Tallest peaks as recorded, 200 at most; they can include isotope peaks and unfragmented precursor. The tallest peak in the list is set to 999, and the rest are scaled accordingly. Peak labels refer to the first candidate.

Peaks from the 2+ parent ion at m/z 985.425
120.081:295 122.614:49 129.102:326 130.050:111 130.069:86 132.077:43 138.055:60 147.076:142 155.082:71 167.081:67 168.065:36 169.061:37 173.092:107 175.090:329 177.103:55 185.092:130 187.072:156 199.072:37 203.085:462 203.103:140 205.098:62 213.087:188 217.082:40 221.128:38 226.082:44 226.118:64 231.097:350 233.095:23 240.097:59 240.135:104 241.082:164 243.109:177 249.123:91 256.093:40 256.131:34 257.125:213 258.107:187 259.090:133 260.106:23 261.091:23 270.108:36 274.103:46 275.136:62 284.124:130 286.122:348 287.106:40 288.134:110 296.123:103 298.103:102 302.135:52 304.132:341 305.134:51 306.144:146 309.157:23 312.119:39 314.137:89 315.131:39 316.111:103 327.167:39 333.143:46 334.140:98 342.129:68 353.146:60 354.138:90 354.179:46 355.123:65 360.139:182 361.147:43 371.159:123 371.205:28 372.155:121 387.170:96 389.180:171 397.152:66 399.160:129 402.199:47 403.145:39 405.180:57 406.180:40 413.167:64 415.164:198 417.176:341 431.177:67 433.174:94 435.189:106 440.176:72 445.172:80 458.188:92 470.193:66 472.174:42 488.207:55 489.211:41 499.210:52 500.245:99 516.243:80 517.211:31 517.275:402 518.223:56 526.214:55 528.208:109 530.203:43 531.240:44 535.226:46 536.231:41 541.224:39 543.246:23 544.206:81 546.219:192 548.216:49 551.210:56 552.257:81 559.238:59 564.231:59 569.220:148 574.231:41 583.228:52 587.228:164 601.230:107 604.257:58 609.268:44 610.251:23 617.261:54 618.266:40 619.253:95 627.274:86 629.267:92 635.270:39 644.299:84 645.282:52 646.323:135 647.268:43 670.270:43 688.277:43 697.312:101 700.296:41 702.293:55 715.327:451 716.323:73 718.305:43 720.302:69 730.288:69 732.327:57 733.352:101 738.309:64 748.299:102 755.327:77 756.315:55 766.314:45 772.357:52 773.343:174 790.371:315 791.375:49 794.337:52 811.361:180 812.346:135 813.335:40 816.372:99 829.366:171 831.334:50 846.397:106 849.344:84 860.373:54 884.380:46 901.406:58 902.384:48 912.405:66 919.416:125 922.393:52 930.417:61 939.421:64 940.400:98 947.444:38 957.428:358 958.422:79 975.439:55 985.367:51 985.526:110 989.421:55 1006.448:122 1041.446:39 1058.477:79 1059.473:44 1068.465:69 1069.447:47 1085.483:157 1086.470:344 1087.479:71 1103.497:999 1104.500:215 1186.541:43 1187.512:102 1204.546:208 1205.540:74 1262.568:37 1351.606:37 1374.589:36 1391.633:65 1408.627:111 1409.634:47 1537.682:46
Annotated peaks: 147.076 y1+, 275.136 y2+, 389.180 y3+, 517.275 y4+, 646.323 y5+, 733.352 y6+, 790.371 y7+, 919.416 y8+, 1006.448 y9+, 1103.497 y10+, 552.257 y10++, 1204.546 y11+, 1351.606 y12+, 1408.627 y13+, 1537.682 y14+, 884.380 y16++, 203.085 b2+, 304.132 b3+, 433.174 b4+, 766.314 b7+, 912.405 b17++, 130.050 y1-NH3+, 257.125 y2-H2O+, 258.107 y2-NH3+, 372.155 y3-NH3+, 500.245 y4-NH3+, 715.327 y6-H2O+, 772.357 y7-H2O+, 773.343 y7-NH3+, 901.406 y8-H2O+, 902.384 y8-NH3+, 989.421 y9-NH3+, 1085.483 y10-H2O+, 1086.470 y10-NH3+, 543.246 y10-H2O++, 1186.541 y11-H2O+, 1187.512 y11-NH3+, 1391.633 y13-NH3+, 286.122 b3-H2O+, 415.164 b4-H2O+, 544.206 b5-H2O+, 601.230 b6-H2O+, 748.299 b7-H2O+, 849.344 b8-H2O+, 175.090 a2+, 405.180 a4+, 155.082 internal AT-H2O, 167.081 internal PS-H2O, 169.061 internal EG-H2O, 173.092 internal AT, 177.103 internal GF-CO, 185.092 internal PS, 187.072 internal EG, 199.072 internal SE-H2O, 203.103 internal TE-CO, 205.098 internal GF, 213.087 internal TE-H2O, 217.082 internal SE, 221.128 internal FT-CO, 231.097 internal TE, 243.109 internal NQ, 249.123 internal FT, 256.093 internal SEG-H2O, 274.103 internal SEG, 284.124 internal ATE-H2O, 288.134 internal GFT-H2O, 296.123 internal PSE-H2O, 302.135 internal ATE, 306.144 internal GFT, 314.137 internal PSE, 334.140 internal EGF, 342.129 internal TEE-H2O, 360.139 internal TEE, 371.159 internal PSEG, 371.205 internal KNQ, 402.199 internal GSEK, 403.145 internal EGSE, 431.177 internal ATEE, 435.189 internal EGFT, 458.188 internal PSEGS, 587.228 internal PSEGSE, 120.081 imm F, 305.134 b3+ iso1, 791.375 y7+ iso1, 1087.479 y10-NH3+ iso1, 1104.500 y10+ iso1, 1205.540 y11+ iso1, 1409.634 y13+ iso1
First choice: MATEEGFTPSEGSEKNQQ, 99%
Explained intensity: 60% | Backbone bonds with an ion: 16 of 17 | Protein: Flagellar filament outer layer protein (flaA, Q73M00)

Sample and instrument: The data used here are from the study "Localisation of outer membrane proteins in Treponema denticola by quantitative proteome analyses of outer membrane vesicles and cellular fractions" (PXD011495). The sample analysed here came from Treponema denticola ATCC 35405. Recorded for this sample: strain: ATCC 35405. Digestion of the proteins employed trypsin. For these measurements the instrument was Q Exactive and fragmentation was done by HCD.